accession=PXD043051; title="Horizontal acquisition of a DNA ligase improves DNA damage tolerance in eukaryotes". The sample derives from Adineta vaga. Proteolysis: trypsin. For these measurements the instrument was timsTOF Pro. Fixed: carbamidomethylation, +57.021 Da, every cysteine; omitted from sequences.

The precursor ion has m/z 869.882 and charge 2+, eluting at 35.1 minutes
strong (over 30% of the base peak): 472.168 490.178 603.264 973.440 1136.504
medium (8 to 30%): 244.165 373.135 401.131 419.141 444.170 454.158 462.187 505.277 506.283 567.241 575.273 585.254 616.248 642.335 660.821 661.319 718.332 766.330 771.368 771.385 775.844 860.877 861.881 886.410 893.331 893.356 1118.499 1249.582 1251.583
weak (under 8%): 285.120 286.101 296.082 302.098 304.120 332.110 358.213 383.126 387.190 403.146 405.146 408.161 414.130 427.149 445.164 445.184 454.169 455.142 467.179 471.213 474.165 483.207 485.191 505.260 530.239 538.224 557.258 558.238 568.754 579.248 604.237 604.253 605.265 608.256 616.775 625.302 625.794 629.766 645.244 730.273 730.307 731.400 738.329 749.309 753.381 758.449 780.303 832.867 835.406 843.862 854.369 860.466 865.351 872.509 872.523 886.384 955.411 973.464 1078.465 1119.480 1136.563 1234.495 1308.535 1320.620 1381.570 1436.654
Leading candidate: STDDAIYSDEHFNPK [near certain]
Modifications: none; Backbone bonds with an ion: 12 of 14; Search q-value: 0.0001; Neutral mass: 1737.749 Da
Matched peaks: {"244.165": "y2", "286.101": "b3-18", "302.098": "DDA internal", "332.110": "TDD internal", "358.213": "y3", "401.131": "b4-18", "403.146": "TDDA internal", "419.141": "b4", "462.187": "a5", "472.168": "b5-18", "490.178": "b5", "505.277": "y4", "568.754": "y9^2+", "575.273": "a6", "585.254": "b6-18", "603.264": "b6", "616.775": "y10-17^2+", "625.302": "y10^2+", "642.335": "y5", "660.821": "y11^2+", "661.319": "y11^2+ isotope", "718.332": "y12^2+", "738.329": "a7", "753.381": "y6-18", "766.330": "b7", "771.385": "y6", "775.844": "y13^2+", "860.877": "prec-18^2+", "886.410": "y7", "955.411": "y8-18", "973.440": "y8", "1118.499": "y9-18", "1119.480": "y9-17", "1136.504": "y9", "1234.495": "b11", "1249.582": "y10", "1320.620": "y11", "1381.570": "b12"}